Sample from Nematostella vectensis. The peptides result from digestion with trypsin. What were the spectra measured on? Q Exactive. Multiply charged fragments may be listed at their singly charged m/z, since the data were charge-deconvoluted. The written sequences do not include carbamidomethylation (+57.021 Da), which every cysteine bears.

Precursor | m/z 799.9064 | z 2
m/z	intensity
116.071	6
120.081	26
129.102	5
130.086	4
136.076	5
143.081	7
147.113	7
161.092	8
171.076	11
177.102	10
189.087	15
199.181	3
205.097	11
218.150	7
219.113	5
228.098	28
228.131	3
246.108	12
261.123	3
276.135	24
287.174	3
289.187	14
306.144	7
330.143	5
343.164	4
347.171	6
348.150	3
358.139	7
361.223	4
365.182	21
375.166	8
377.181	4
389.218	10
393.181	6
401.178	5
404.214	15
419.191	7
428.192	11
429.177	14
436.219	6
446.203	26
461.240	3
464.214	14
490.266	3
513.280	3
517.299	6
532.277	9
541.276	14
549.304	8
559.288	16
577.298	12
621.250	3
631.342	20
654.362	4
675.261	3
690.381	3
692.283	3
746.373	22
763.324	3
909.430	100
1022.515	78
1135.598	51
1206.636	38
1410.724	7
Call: STGFALIYDNLDAAK
Probability: 99%
Runners-up: none
Modifications: none | Molecular formula: C72H111N17O24 | Calculated monoisotopic mass: 1597.7988 Da | Error: -0.3 ppm | Explained intensity: 84% | Backbone bonds with an ion: 13 of 14 | Species: Nematostella vectensis | Observed mass: 1597.798 Da
Identified fragments:
120.081 → imm F
129.102 → y1-18
130.086 → y1-17
136.076 → imm Y
143.081 → int. AA
147.113 → y1
161.092 → a2
171.076 → b2-18
177.102 → int. GF-28
189.087 → b2
205.097 → int. GF
218.150 → y2
219.113 → int. FA
228.098 → b3-18
246.108 → b3
276.135 → int. GFA
289.187 → y3
306.144 → int. TGF
343.164 → int. DNL
365.182 → a4
375.166 → b4-18
377.181 → int. TGFA
389.218 → int. GFAL
393.181 → b4
404.214 → y4
436.219 → a5
446.203 → b5-18
464.214 → b5
517.299 → y5
549.304 → a6
559.288 → b6-18
577.298 → b6
631.342 → y6
690.381 → b7
746.373 → y7
909.430 → y8
1022.515 → y9
1135.598 → y10
1206.636 → y11
1410.724 → y13